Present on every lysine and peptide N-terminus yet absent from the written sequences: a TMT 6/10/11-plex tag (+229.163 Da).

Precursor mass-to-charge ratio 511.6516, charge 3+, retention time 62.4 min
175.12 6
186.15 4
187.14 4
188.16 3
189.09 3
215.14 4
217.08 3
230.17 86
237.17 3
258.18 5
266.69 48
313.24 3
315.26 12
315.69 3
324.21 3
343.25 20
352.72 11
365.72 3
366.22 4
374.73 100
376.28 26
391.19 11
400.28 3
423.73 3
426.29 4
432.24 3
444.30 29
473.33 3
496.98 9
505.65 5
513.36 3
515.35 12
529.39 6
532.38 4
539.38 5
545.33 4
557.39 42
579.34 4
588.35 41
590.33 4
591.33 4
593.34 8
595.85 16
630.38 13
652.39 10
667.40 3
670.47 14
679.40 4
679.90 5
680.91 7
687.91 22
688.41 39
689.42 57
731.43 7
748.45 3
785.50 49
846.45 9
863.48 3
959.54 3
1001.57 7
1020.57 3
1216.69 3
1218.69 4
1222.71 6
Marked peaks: 374.73 is y4^2+, 230.17 is cleaved tag, 785.50 is b5, 266.69 is y2^2+, 557.39 is b3, 444.30 is b2, 376.28 is y1, 343.25 is b1, 595.85 is y8^2+, 670.47 is b4, 630.38 is y3-NH3, 515.35 is y2-NH3, 315.26 is a1, 846.45 is y5-NH3, 731.43 is y4-NH3, 1001.57 is b7, 529.39 is a3, 505.65 is precursor-H2O^3+, 539.38 is b3-H2O, 258.18 is y2-NH3^2+, 187.14 is internal TL-CO, 532.38 is y2, 215.14 is internal TL, 545.33 is y7^2+, 579.34 is b8^2+, 366.22 is y4-NH3^2+, 426.29 is b2-H2O, 324.21 is y3^2+, 315.69 is y3-NH3^2+, 432.24 is y5^2+, 217.08 is internal DT, 863.48 is y5, 365.72 is y4-H2O^2+, 748.45 is y4, 959.54 is y6-NH3, 423.73 is y5-NH3^2+, 189.09 is internal DT-CO
Match: LTLLDTDRK (99%)
Theoretical neutral mass: 1531.9339 Da
Bonds covered: 8 of 8
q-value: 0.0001
Protein match: Bent, isoform F (bt, D1YSG0)
Residues: 3260-3268
Organism: Drosophila melanogaster
Stretches of unproven order: none

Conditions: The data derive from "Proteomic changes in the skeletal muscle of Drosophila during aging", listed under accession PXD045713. The sample was sourced from Drosophila melanogaster. Conditions of this sample: run type: fraction series; strain: w1118; material: thorax (skeletal muscle), male; mixed conditions: age 1 week and 8 weeks; fraction: 6. The peptides result from digestion with trypsin. Instrument: Orbitrap Fusion, HCD.